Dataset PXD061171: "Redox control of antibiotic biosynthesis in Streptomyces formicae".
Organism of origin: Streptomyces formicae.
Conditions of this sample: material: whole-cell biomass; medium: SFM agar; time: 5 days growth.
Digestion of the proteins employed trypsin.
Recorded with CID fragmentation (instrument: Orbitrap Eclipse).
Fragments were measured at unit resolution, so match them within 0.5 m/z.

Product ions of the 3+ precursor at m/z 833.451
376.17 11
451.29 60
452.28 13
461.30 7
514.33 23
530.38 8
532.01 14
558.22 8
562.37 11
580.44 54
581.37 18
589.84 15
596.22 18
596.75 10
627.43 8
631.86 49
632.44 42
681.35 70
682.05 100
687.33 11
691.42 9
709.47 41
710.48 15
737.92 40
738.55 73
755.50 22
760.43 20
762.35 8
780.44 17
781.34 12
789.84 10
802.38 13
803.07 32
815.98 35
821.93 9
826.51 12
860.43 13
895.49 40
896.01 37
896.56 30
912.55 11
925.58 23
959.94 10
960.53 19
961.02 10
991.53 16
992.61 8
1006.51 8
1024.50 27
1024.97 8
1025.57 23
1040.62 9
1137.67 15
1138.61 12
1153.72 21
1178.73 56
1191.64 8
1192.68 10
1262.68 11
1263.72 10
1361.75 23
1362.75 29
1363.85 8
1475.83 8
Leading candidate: (tmtpro)-LSMQQVAEAVIEDAEEK(tmtpro)
Posterior probability: 99%
Chemical formula: C95[13C]14H182N22[15N]4O37S
Bonds covered: 11 of 16
Taxon: Streptomyces formicae
Interpreted peaks:
m/z 451.29: y1
m/z 452.28: y1 13C
m/z 532.01: b7++
m/z 562.37: y2-H2O
m/z 580.44: y2
m/z 581.37: y2 13C
m/z 596.22: b8++
m/z 631.86: b9++
m/z 681.35: b10++
m/z 691.42: y3-H2O
m/z 709.47: y3
m/z 710.48: y3 13C
m/z 737.92: b11++
m/z 762.35: y4-H2O
m/z 780.44: y4
m/z 802.38: b12++
m/z 860.43: b13++
m/z 895.49: y5
m/z 959.94: b15++
m/z 991.53: b6
m/z 992.61: b6 13C
m/z 1006.51: y6-H2O
m/z 1024.50: y6
m/z 1024.97: b16++
m/z 1137.67: y7
m/z 1138.61: y7 13C
m/z 1191.64: b8
m/z 1262.68: b9
m/z 1263.72: b9 13C
m/z 1361.75: b10